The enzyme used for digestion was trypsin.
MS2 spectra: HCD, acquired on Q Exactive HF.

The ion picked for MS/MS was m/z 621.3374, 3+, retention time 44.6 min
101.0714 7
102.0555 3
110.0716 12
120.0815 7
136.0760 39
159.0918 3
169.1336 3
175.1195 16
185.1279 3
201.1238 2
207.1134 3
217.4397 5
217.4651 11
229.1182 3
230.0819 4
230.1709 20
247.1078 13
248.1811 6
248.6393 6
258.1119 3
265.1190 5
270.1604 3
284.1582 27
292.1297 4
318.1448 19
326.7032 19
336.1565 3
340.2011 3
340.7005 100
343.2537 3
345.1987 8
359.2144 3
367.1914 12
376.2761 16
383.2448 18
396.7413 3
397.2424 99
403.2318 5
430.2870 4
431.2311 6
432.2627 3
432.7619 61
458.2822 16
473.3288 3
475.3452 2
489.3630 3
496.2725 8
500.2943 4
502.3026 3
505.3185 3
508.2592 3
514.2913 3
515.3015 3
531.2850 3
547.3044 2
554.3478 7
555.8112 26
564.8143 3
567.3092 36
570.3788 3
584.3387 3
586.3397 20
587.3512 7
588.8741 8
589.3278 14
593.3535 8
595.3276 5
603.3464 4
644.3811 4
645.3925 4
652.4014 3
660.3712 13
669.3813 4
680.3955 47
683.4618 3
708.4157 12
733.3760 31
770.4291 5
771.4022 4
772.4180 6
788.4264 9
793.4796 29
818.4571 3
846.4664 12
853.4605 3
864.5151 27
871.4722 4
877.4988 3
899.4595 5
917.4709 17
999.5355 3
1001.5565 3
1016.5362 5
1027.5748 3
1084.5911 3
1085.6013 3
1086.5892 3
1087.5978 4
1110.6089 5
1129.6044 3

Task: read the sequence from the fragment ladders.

Converting the precursor at m/z 621.3374 (3+) to neutral mass gives 1860.990 Da.

The y ladder begins at 19.018 (water plus a proton) and is read from the C-terminus:
y1 175.1195: +156.1017 = R
y3 403.2318: +228.1123 = possibly D + L/I, or E + V, or M + P (order not shown)
y4 502.3026: +99.0708 = V
y5 603.3464: +101.0438 = T
y6 660.3712: +57.0248 = G
y7 788.4264: +128.0552 = Q
y8 917.4709: +129.0445 = E
y9 1016.5362: +99.0653 = V
Final y -> MH+: 845.46 = an unassigned stretch

For the b series, read from the N-terminus and start from a proton (1.007):
b1 345.1987: +344.1914 = D with the terminal +229.16
b2 458.2822: +113.0835 = L/I
b3 515.3015: +57.0193 = G
b4 586.3397: +71.0382 = A
b5 733.3760: +147.0363 = M(+15.99)
b6 846.4664: +113.0904 = L/I

Sequence with mass gaps: (tmt)-DLGAM(ox)LVEQGTV[228.1123]R. Read L as L or I.

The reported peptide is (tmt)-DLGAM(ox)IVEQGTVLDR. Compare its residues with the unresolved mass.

Gap 228.1123 -> LD (228.111)
The whole peptide comes to 1860.982 Da, against 1860.990 measured.

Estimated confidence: 99%
Labelled peaks: y1 at 175.1195 | y3 at 403.2318 | y4 at 502.3026 | y5 at 603.3464 | y6 at 660.3712 | y7 at 788.4264 | y8 at 917.4709 | y9 at 1016.5362 | b1 at 345.1987 | b2 at 458.2822 | b3 at 515.3015 | b4 at 586.3397 | b5 at 733.3760 | b6 at 846.4664 | y7-18 at 770.4291 | y7-17 at 771.4022 | y8-18 at 899.4595 | b5-64 at 669.3813 | a2 at 430.2870 | imm Q at 101.0714 | imm E at 102.0555 | tag ion at 230.1709